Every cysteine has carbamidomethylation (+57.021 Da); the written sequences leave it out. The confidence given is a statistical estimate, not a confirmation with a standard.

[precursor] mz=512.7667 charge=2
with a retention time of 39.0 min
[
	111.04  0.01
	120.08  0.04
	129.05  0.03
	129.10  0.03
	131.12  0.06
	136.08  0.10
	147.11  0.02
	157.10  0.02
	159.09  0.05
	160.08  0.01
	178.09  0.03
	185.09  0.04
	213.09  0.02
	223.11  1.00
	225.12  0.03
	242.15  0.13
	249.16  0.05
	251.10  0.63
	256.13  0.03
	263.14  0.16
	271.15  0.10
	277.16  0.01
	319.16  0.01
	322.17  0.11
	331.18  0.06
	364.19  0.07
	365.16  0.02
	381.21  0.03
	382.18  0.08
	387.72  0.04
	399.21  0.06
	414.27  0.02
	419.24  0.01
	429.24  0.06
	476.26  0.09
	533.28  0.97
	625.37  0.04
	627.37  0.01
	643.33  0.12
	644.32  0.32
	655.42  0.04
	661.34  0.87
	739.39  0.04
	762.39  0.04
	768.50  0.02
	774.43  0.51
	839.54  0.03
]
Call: SYIQGGRPF
Match probability: 0.99
Molecular formula: C47H69N13O13
Monoisotopic mass: 1023.5138 Da
Matched intensity: 84%
Protein: Protein Wiz (WIZ, O95785)
Protein's organism: Homo sapiens
Observed mass: 1023.519 Da
Order taken from the database: S1-Y2, P8-F9
Interpreted peaks:
223.11 a2
533.28 y5
661.34 y6
251.10 b2
774.43 y7
644.32 y6-NH3
263.14 y2
242.15 internal-IQ
136.08 imm(Y)
271.15 internal-GGR
476.26 y4
364.19 b3
399.21 internal-QGGR
331.18 y6(2+)
249.16 internal-YI-CO
762.39 b7
387.72 y7(2+)
120.08 imm(F)
277.16 internal-YI
419.24 y3

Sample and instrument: The analysed material came from Homo sapiens. Fragmentation was carried out by HCD.